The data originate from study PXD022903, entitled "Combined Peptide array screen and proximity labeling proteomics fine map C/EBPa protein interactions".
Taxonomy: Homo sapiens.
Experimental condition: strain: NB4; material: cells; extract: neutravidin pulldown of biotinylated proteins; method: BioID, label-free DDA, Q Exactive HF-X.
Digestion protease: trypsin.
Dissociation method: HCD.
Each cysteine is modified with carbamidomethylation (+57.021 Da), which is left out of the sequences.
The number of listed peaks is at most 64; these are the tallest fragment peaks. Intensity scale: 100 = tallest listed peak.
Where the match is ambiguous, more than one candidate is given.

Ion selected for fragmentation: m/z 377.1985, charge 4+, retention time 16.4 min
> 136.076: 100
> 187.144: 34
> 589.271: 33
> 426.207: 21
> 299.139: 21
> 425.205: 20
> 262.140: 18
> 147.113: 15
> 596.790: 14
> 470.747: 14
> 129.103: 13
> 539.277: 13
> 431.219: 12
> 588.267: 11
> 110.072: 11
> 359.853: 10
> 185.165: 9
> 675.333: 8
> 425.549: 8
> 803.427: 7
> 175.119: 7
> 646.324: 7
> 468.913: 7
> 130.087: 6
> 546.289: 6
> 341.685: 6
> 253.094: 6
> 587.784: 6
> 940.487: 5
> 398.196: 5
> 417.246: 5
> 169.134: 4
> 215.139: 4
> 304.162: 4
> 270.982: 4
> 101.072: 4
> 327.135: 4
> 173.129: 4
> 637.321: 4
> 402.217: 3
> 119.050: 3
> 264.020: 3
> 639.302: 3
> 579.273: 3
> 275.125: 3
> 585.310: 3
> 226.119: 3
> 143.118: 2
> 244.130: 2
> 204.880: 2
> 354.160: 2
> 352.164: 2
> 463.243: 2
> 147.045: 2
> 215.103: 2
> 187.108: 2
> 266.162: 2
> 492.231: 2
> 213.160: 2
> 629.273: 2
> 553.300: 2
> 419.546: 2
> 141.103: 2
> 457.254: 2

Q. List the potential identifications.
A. TLVDHHKEELER (secure)

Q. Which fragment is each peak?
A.
- 110.072: immonium H
- 175.119: y1
- 187.144: a2
- 215.139: b2
- 304.162: y2
- 352.164: internal VDH
- 359.853: y8+++
- 398.196: y9+++
- 402.217: y6++
- 417.246: y3
- 431.219: y10+++
- 468.913: y11+++
- 470.747: y7++
- 539.277: y8++
- 546.289: y4
- 587.784: y9-H2O++
- 596.790: y9++
- 637.321: y10-H2O++
- 646.324: y10++
- 675.333: y5
- 803.427: y6
- 940.487: y7

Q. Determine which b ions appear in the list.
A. b2.

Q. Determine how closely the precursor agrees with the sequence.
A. The deviation from the calculated m/z of 377.1981 is +1.0 ppm.

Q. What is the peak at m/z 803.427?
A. The ion y6 accounts for m/z 803.427: the last 6 residues (KEELER), charge 1+.